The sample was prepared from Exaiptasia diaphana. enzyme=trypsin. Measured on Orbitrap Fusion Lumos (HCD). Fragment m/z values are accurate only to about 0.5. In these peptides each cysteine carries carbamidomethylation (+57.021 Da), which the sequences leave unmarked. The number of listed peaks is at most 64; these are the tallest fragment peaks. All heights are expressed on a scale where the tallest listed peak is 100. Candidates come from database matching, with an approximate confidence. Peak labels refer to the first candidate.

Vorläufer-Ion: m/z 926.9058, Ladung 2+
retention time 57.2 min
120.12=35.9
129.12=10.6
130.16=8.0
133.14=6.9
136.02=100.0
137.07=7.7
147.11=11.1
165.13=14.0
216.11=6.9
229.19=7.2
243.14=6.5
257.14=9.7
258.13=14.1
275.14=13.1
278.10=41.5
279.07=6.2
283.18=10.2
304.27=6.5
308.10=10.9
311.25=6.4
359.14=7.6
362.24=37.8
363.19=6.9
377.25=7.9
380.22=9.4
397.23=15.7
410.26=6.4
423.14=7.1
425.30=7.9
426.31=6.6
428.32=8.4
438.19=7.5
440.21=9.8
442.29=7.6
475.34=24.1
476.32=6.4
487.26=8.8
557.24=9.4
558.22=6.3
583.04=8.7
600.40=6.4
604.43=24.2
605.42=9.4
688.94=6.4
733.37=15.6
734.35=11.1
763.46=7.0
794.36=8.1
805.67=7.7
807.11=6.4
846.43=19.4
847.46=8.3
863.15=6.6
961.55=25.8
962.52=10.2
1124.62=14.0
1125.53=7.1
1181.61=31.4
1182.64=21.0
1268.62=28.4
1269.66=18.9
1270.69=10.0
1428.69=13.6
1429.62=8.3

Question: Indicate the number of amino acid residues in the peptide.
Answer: A total of 16 residues.

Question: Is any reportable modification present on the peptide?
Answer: No modification to report.

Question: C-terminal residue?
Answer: K = lysine.

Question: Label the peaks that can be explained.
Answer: 147.11 -> y1 +K, 275.14 -> y2 +Q, 362.24 -> y3 +S, 475.34 -> y4 +L, 604.43 -> y5 +E, 733.37 -> y6 +E, 846.43 -> y7 +L, 961.55 -> y8 +D, 1124.62 -> y9 +Y, 1181.61 -> y10 +G, 1268.62 -> y11 +S, 1428.69 -> y12 +C, 278.10 -> b3 +GGY, 425.30 -> b4 +F, 129.12 -> y1-H2O, 257.14 -> y2-H2O, 258.13 -> y2-NH3, 397.23 -> a4, 557.24 -> a5, 120.12 -> Imm-F, 136.02 -> Imm-Y, 363.19 -> y3 13C, 476.32 -> y4 13C, 605.42 -> y5 13C, 847.46 -> y7 13C, 962.52 -> y8 13C, 1125.53 -> y9 13C, 1182.64 -> y10 13C, 1269.66 -> y11 13C, 1429.62 -> y12 13C

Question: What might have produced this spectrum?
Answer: GGYFCSGYDLEELSQK (confidence 99%)

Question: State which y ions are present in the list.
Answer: y1, y2, y3, y4, y5, y6, y7, y8, y9, y10, y11 and y12.

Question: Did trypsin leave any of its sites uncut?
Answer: No missed sites.